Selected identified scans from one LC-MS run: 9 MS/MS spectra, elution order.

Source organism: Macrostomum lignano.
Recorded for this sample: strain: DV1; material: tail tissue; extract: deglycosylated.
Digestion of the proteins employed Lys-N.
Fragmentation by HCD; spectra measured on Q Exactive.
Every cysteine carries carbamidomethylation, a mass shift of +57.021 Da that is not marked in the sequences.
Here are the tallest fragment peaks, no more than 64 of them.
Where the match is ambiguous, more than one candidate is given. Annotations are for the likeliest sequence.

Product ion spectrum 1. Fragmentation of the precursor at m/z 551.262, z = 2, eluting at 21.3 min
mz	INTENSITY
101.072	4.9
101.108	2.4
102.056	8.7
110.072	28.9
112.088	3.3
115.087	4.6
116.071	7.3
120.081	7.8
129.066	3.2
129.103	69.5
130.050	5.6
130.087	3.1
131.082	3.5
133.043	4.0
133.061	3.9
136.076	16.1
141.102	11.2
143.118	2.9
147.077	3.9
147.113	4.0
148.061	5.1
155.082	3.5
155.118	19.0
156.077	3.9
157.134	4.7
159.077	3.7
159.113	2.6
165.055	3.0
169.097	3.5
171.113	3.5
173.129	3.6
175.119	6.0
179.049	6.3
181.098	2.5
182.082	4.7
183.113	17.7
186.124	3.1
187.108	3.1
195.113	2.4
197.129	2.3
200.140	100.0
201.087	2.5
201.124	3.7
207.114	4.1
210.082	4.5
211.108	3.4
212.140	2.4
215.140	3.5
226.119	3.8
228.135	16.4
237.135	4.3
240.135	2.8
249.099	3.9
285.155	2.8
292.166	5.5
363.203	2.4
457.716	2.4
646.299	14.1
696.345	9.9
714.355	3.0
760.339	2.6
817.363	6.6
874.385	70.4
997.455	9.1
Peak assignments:
179.049  y(1)
646.299  y(5)
760.339  y(6)
817.363  y(7)
874.385  y(8)
228.135  b(2)
285.155  b(3)
211.108  b(2)-NH3
200.140  a(2)
112.088  imm. R-NH3
133.043  imm. C(cam)
Leading candidate: NIGGNPRVDC
Confidence: 0.99
Modified residues: only the fixed ones | Cleavages seen: 5 of 9 | Residues the ladder does not order: N1-I2, P6-D9

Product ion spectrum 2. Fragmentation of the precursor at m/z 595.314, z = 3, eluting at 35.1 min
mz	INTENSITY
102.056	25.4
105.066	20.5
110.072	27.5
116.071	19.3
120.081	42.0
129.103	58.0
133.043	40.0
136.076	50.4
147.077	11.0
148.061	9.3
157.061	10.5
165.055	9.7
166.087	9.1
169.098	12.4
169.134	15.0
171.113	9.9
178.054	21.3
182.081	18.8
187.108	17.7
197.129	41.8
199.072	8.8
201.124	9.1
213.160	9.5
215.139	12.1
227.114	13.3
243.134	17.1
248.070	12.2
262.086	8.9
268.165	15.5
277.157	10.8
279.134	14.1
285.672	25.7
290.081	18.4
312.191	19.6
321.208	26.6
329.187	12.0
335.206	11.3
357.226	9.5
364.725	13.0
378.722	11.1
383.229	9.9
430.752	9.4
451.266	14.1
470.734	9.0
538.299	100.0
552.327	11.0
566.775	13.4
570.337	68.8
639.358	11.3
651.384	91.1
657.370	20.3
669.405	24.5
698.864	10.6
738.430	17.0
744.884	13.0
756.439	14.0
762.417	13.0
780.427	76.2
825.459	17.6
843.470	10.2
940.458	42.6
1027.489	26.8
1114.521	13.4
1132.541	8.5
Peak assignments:
182.081  y(1)
451.266  y(3)
538.299  y(4)
651.384  y(5)
780.427  y(6)
940.458  y(7)
470.734  y(7) 2+
1027.489  y(8)
1114.521  y(9)
570.337  b(5)
285.672  b(5) 2+
669.405  b(6)
335.206  b(6) 2+
756.439  b(7)
378.722  b(7) 2+
843.470  b(8)
1132.541  b(10)
566.775  b(10) 2+
744.884  b(13) 2+
762.417  y(6)-H2O
552.327  b(5)-H2O
277.157  b(5)-NH3 2+
738.430  b(7)-H2O
825.459  b(8)-H2O
169.098  internal VS-H2O
171.113  internal GL
187.108  internal VS
201.124  internal IS
215.139  internal EI-CO
243.134  internal EI
248.070  internal SC
262.086  internal CE-CO
290.081  internal CE
357.226  internal ISR
102.056  imm. E
133.043  imm. C(cam)
136.076  imm. Y
Leading candidate: KRGLDVSSCEISRLY with an M+1 precursor
Confidence: 0.99
Modified residues: only the fixed ones | Cleavages seen: 10 of 14 | Residues the ladder does not order: K1-D5

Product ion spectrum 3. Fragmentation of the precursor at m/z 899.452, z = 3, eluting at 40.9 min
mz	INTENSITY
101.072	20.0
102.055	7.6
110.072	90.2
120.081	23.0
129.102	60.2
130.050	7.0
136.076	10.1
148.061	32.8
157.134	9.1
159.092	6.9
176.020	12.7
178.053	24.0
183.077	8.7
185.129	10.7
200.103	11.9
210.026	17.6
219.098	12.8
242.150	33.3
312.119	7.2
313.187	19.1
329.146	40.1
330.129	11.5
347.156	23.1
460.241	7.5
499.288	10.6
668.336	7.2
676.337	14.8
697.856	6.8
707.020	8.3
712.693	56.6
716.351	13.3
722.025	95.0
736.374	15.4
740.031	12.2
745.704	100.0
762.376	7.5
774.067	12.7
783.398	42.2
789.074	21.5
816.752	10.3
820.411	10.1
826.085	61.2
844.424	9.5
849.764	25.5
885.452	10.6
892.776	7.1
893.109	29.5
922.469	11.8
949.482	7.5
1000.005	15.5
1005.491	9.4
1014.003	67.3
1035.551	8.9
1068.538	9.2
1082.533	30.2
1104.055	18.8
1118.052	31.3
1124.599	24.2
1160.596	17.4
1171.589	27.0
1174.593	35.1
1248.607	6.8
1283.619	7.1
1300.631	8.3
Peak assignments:
148.061  y(1)
219.098  y(2)
347.156  y(3)
460.241  y(4)
668.336  y(6)
697.856  y(12) 2+
762.376  y(13) 2+
1283.619  y(23) 2+
499.288  b(5)
1171.589  b(11)
1300.631  b(12)
885.452  b(16) 2+
949.482  b(17) 2+
1014.003  b(18) 2+
1082.533  b(19) 2+
1118.052  b(20) 2+
1174.593  b(21) 2+
130.050  y(1)-H2O
329.146  y(3)-H2O
330.129  y(3)-NH3
1005.491  b(18)-NH3 2+
892.776  parent-H2O 3+
893.109  parent-NH3 3+
313.187  internal ALQ
101.072  imm. Q
102.055  imm. E
110.072  imm. H
Leading candidate: KAALDAQRMADELRAEQEHALQAE with an M+2 precursor
Confidence: 0.99
Modified residues: none | Cleavages seen: 12 of 23 | Residues the ladder does not order: A2-D5, A6-D11, L13-E16

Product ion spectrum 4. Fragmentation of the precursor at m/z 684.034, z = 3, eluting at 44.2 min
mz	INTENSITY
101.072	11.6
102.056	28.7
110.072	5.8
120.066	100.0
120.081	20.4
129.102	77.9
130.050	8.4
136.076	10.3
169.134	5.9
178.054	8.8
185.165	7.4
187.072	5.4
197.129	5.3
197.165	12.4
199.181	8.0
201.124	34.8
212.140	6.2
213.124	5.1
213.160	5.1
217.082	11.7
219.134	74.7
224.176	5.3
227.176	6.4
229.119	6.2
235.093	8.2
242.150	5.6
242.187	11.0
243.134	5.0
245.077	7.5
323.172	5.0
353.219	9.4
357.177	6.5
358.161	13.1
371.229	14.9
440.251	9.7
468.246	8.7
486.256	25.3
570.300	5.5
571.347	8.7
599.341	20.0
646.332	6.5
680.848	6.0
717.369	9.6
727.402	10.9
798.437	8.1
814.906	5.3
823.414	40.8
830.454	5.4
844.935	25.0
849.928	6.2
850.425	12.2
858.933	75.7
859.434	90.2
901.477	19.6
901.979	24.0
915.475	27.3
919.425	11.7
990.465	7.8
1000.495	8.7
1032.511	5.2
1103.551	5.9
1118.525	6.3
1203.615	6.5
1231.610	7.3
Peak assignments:
120.066  y(1)
219.134  y(2)
242.187  b(2)
371.229  b(3)
486.256  b(4)
599.341  b(5)
727.402  b(6)
798.437  b(7)
1000.495  b(9)
680.848  b(12) 2+
823.414  b(15) 2+
858.933  b(16) 2+
915.475  b(17) 2+
102.056  y(1)-H2O
201.124  y(2)-H2O
224.176  b(2)-H2O
353.219  b(3)-H2O
468.246  b(4)-H2O
814.906  b(15)-NH3 2+
849.928  b(16)-H2O 2+
850.425  b(16)-NH3 2+
571.347  a(5)
185.165  internal IV-CO
187.072  internal GE
213.160  internal IV
217.082  internal ED-CO
229.119  internal DI
242.150  internal IQ
243.134  internal LE
245.077  internal ED
357.177  internal DIQ
358.161  internal LED
101.072  imm. Q
120.081  imm. F
859.434  b(16) 2+ 13C
Leading candidate: KLEDIQASDFGRVGEAIVT with an M+2 precursor
Confidence: 0.99
Modified residues: none | Cleavages seen: 12 of 18 | Residues the ladder does not order: K1-L2, S8-D9, F10-R12, V13-E15

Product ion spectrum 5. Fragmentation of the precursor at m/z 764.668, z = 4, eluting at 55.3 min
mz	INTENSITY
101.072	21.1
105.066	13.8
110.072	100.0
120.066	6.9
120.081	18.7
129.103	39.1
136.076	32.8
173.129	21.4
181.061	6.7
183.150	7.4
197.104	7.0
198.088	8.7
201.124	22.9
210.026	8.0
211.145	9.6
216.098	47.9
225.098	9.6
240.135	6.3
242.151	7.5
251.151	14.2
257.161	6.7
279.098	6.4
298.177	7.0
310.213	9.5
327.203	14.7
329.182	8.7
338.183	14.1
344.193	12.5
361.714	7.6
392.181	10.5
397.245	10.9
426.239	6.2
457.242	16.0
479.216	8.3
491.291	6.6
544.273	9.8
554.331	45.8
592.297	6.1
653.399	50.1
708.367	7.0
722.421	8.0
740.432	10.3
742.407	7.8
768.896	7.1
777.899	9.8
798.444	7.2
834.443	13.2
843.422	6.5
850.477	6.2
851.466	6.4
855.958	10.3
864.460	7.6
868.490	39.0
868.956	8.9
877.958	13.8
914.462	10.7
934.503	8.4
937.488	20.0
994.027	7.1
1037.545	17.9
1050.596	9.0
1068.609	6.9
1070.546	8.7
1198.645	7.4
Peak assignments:
120.066  y(1)
457.242  y(4)
544.273  y(5)
329.182  y(6) 2+
843.422  y(8)
914.462  y(9)
1070.546  y(11)
1198.645  y(12)
798.444  y(16) 2+
855.958  y(17) 2+
937.488  y(18) 2+
994.027  y(19) 2+
1037.545  y(20) 2+
834.443  y(24) 3+
257.161  b(2)
344.193  b(3)
554.331  b(5)
653.399  b(6)
327.203  b(6) 2+
740.432  b(7)
868.490  b(8)
491.291  b(9) 2+
1068.609  b(10)
240.135  b(2)-NH3
722.421  b(7)-H2O
361.714  b(7)-H2O 2+
850.477  b(8)-H2O
851.466  b(8)-NH3
426.239  b(8)-NH3 2+
1050.596  b(10)-H2O
173.129  internal LS-CO
183.150  internal PL-CO
197.104  internal SH-CO
198.088  internal QS-H2O
201.124  internal LS
211.145  internal PL
216.098  internal QS
225.098  internal SH
242.151  internal QL
251.151  internal HI
279.098  internal YD
298.177  internal SPL
310.213  internal PLV
338.183  internal LSH
392.181  internal LYD
397.245  internal SPLV
479.216  internal SLYD
101.072  imm. Q
110.072  imm. H
136.076  imm. Y
Leading candidate: KQSPLVSQLSLYDIQGVKGVAADLSHIST with an M+1 precursor
Confidence: 0.99
Modified residues: none | Cleavages seen: 19 of 28 | Residues the ladder does not order: K1-Q2, P4-L5, I14-V17, G19-V20, A22-D23, H26-S28

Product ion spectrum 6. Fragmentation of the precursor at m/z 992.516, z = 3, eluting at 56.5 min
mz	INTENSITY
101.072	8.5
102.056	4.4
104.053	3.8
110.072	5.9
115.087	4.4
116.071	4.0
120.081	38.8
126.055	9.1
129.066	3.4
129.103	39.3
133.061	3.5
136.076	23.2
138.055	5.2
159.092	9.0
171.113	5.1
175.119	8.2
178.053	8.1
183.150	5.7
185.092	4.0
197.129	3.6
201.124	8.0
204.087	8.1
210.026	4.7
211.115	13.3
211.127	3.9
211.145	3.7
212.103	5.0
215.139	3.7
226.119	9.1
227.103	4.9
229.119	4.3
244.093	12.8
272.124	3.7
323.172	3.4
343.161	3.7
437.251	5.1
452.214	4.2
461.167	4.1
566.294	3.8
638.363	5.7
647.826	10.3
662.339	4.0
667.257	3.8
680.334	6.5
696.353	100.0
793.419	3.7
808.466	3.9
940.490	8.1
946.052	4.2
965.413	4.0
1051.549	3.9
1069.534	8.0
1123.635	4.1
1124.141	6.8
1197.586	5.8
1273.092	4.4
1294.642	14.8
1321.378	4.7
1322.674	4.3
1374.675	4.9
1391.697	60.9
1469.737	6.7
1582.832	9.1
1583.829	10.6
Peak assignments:
175.119  y(1)
437.251  y(3)
566.294  y(4)
680.334  y(5)
793.419  y(6)
940.490  y(7)
1069.534  y(8)
1197.586  y(9)
1294.642  y(10)
647.826  y(10) 2+
1391.697  y(11)
696.353  y(11) 2+
638.363  b(6)
808.466  b(8)
1051.549  b(10)
1322.674  b(13)
1469.737  b(14)
1582.832  b(15)
1374.675  y(11)-NH3
171.113  internal LG
183.150  internal IP-CO
201.124  internal ID-CO
211.145  internal IP
212.103  internal PN
226.119  internal PQ
229.119  internal ID
244.093  internal DQ
272.124  internal VDG
323.172  internal PPQ
343.161  internal DQV
452.214  internal PPQE
101.072  imm. Q
102.056  imm. E
120.081  imm. F
136.076  imm. Y
1583.829  b(15) 13C
Leading candidate: KQGPNLGIDQVDGFIPPQEFINEYVR with an M+2 precursor
Confidence: 0.99
Modified residues: none | Cleavages seen: 15 of 25 | Residues the ladder does not order: K1-L6, G7-I8, D9-Q10, V11-G13, Y24-V25

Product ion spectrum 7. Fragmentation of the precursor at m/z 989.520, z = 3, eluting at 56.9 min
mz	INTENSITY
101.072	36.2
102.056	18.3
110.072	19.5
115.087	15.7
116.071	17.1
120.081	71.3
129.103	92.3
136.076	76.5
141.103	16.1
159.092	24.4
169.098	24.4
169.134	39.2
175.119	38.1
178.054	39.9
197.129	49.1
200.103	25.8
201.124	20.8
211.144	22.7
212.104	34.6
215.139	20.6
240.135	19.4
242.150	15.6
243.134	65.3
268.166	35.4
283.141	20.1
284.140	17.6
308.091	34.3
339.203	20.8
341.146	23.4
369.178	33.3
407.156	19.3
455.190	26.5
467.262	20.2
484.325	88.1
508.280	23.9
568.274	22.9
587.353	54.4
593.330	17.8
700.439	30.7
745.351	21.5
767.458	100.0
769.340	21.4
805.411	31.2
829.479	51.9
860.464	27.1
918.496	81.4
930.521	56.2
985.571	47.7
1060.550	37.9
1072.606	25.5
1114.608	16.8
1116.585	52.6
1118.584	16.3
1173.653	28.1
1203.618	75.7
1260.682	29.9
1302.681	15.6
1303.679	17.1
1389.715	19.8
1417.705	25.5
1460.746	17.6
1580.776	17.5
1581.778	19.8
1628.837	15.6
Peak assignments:
175.119  y(1)
484.325  y(4)
767.458  y(6)
930.521  y(7)
1116.585  y(9)
1203.618  y(10)
1302.681  y(11)
1417.705  y(12)
1580.776  y(13)
805.411  b(7)
918.496  b(8)
508.280  b(9) 2+
1114.608  b(10)
593.330  b(11) 2+
242.150  internal VAA
268.166  internal PVA
339.203  internal PVAA
407.156  internal QYD
467.262  internal PVAAQ
101.072  imm. Q
102.056  imm. E
120.081  imm. F
136.076  imm. Y
159.092  imm. W
1303.679  y(11) 13C
1581.778  y(13) 13C
Leading candidate: KFTADEILPVAAQYDVSGEYPWPVIR with an M+2 precursor
Confidence: 0.90
Modified residues: none | Cleavages seen: 14 of 25 | Residues the ladder does not order: K1-I7, A12-Q13, G18-E19, P21-W22, P23-I25

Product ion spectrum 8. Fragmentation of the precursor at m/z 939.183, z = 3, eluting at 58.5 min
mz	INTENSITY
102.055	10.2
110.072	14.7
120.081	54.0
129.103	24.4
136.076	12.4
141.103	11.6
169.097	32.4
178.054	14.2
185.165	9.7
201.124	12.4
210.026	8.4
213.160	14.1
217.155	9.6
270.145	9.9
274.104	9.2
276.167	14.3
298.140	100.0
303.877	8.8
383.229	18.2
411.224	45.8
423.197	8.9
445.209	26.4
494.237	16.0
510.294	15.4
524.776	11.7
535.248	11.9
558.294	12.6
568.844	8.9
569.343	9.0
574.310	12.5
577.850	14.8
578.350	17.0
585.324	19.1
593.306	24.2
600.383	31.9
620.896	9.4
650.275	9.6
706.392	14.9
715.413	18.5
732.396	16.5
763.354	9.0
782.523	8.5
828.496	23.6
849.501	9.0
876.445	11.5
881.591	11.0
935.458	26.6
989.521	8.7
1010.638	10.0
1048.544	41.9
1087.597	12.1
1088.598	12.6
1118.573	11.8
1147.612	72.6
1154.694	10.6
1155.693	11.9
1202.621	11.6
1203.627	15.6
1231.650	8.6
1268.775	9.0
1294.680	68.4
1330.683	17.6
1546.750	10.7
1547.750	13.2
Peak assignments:
217.155  y(2)
600.383  y(6)
715.413  y(7)
828.496  y(8)
1087.597  y(10)
1202.621  y(11)
1330.683  y(13)
1546.750  y(15)
782.523  b(7)
881.591  b(8)
1010.638  b(9)
1154.694  b(11)
577.850  b(11) 2+
593.306  y(11)-NH3 2+
568.844  b(11)-H2O 2+
274.104  internal ESG
102.055  imm. E
569.343  b(11)-H2O 2+ 13C
578.350  b(11) 2+ 13C
1088.598  y(10) 13C
1155.693  b(11) 13C
1203.627  y(11) 13C
1547.750  y(15) 13C
Leading candidate: KARILSLVESGISEGADCVLDGRGLVV with an M+2 precursor
Confidence: 0.90
Modified residues: only the fixed ones | Cleavages seen: 12 of 26 | Residues the ladder does not order: K1-L7, S10-G11, S13-E14, G15-A16, C18-V19, G22-L25

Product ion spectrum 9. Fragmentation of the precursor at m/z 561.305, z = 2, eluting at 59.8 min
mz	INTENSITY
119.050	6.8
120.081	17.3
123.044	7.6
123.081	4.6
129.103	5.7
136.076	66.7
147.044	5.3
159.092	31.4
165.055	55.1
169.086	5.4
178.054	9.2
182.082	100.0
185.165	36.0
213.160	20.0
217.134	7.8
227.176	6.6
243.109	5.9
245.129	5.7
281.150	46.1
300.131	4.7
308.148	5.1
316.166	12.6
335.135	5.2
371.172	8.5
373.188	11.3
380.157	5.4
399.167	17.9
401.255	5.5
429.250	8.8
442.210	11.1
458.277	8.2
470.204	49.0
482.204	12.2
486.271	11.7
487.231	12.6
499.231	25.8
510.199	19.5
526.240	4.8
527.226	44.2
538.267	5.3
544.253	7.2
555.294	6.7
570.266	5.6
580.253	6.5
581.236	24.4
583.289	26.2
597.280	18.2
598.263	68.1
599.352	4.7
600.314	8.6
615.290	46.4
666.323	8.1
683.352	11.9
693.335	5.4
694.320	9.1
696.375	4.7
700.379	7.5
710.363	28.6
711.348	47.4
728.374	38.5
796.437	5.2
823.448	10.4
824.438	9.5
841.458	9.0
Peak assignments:
182.082  y(1)
281.150  y(2)
243.109  b(2)
300.131  b(3)
544.253  b(5)
615.290  b(6)
728.374  b(7)
841.458  b(8)
380.157  b(4)-NH3
526.240  b(5)-H2O
527.226  b(5)-NH3
597.280  b(6)-H2O
598.263  b(6)-NH3
710.363  b(7)-H2O
711.348  b(7)-NH3
823.448  b(8)-H2O
824.438  b(8)-NH3
700.379  a(7)
185.165  internal LV-CO
213.160  internal LV
217.134  internal PF-CO
227.176  internal IL
245.129  internal PF
316.166  internal PFA
373.188  internal GPFA
429.250  internal PFAI
120.081  imm. F
136.076  imm. Y
Leading candidate: QNGPFAILVY
Confidence: 0.99
Modified residues: none | Cleavages seen: 7 of 9 | Residues the ladder does not order: Q1-N2, P4-F5